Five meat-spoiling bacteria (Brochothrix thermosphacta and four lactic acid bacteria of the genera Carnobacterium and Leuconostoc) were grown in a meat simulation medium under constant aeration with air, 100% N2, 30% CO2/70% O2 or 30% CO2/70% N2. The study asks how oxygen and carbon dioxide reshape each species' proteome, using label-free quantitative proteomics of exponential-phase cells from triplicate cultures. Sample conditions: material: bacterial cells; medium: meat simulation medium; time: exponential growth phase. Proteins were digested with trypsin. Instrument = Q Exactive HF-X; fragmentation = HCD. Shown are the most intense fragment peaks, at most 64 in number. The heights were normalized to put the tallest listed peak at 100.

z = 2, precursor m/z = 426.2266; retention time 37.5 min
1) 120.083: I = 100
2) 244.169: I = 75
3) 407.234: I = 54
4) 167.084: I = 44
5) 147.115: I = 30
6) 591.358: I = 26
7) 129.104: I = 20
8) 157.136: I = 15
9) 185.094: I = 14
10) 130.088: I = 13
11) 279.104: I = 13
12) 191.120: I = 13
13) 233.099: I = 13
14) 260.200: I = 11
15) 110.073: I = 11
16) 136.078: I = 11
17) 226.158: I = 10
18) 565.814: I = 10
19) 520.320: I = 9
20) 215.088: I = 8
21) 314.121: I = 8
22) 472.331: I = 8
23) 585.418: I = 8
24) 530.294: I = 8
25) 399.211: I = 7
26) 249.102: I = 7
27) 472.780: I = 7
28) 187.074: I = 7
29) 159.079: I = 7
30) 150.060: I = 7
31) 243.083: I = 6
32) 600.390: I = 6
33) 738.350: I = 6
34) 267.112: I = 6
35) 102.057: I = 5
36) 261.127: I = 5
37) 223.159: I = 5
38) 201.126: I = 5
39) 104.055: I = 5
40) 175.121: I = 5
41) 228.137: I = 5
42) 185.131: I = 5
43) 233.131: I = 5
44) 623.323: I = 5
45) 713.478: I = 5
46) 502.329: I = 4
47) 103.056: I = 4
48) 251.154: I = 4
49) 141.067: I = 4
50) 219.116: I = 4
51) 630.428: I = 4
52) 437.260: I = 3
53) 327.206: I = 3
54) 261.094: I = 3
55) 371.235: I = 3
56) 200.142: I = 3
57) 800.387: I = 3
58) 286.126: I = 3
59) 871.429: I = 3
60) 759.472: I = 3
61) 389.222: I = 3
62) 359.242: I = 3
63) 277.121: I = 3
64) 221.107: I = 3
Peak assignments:
147.115  y1+ +K
244.169  y2+ +P
407.234  y3+ +Y
520.320  y4+ +I
591.358  y5+ +A
261.094  b2+ +EM
129.104  y1-H2O+
130.088  y1-NH3+
226.158  y2-H2O+
389.222  y3-H2O+
243.083  b2-H2O+
314.121  b3-H2O+
102.057  a1+
233.099  a2+
104.055  imm M
136.078  imm Y
Best hit: EMAIYPK
Est. probability: 0.99
Modified residues: none
Calculated monoisotopic mass: 850.4259 Da
Error: +15.0 ppm